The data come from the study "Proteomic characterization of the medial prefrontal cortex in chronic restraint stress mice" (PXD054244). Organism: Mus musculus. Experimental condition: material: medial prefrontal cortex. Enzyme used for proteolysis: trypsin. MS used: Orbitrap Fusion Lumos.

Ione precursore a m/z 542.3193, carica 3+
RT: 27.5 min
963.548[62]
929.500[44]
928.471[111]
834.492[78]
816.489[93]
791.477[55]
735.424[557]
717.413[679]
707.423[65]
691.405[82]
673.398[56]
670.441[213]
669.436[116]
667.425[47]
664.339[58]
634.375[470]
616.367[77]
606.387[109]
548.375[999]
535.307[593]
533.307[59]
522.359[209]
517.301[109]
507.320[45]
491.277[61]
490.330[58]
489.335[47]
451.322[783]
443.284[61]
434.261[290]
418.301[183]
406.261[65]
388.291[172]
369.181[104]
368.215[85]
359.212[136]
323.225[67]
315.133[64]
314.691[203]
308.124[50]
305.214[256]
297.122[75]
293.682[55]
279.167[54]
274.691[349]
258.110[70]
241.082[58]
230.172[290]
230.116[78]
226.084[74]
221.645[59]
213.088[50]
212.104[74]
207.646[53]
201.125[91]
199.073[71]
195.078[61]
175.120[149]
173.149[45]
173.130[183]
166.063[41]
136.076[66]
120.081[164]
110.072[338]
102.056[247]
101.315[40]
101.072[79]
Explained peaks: 102.06 = Imm-E, 173.13 = int TV-CO, 201.13 = int TV, 212.10 = int NP, 274.69 = y_2++, 305.21 = whole tag, 406.26 = a_1+, 434.26 = b_1+, 451.32 = y_1+, 517.30 = b_2-H2O+, 535.31 = b_2+, 548.38 = y_2+, 606.39 = a_3+, 616.37 = b_3-H2O+, 634.38 = b_3+, 717.41 = b_4-H2O+, 735.42 = b_4+, 816.49 = b_5-H2O+, 834.49 = b_5+
Interpretation: [TMTpro]-ETVTVENPK[TMTpro], probability 0.99
Modifications: a TMTpro tag on the N-terminus and a TMTpro tag on K9 | Elemental formula: C59[13C]14H123N13[15N]4O23 | Mass error: +2.0 ppm | Intensity explained: 58% | Backbone bonds with an ion: 7 of 8 | Organism: Mus musculus | Neutral mass: 1623.936 Da | Order not shown by the fragments: E6-N7